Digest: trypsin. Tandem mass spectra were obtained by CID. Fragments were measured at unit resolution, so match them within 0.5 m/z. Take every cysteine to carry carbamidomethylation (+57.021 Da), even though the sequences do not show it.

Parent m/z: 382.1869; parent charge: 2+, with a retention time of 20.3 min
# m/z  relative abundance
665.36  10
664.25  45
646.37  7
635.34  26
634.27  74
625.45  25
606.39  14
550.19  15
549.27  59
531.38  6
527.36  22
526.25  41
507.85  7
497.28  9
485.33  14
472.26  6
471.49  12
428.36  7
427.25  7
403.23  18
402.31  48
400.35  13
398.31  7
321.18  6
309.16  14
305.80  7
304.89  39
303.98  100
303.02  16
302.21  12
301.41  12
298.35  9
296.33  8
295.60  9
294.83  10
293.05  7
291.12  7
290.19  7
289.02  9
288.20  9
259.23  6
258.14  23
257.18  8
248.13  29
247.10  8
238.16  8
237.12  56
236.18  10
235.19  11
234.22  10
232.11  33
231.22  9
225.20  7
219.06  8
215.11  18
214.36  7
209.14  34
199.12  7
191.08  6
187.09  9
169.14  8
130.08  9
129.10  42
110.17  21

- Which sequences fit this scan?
  VDM(ox)PASK [firm, 98%]

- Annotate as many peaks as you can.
  129.10 y_1-H2O | 187.09 a_2 | 215.11 b_2 | 234.22 y_2 | 288.20 y_3-NH3 | 402.31 y_4 | 403.23 y_4 iso1 | 531.38 y_5-H2O | 549.27 y_5 | 550.19 y_5 iso1 | 646.37 y_6-H2O | 664.25 y_6 | 665.36 y_6 iso1

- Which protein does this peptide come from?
  Small ribosomal subunit protein uS8 (rpsH, Q6MJ26, Bdellovibrio bacteriovorus), residues 22 to 28.

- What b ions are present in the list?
  b2.

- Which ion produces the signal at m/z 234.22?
  You are looking at y_2 at m/z 234.22, which corresponds to the last 2 residues (SK), charge 1+.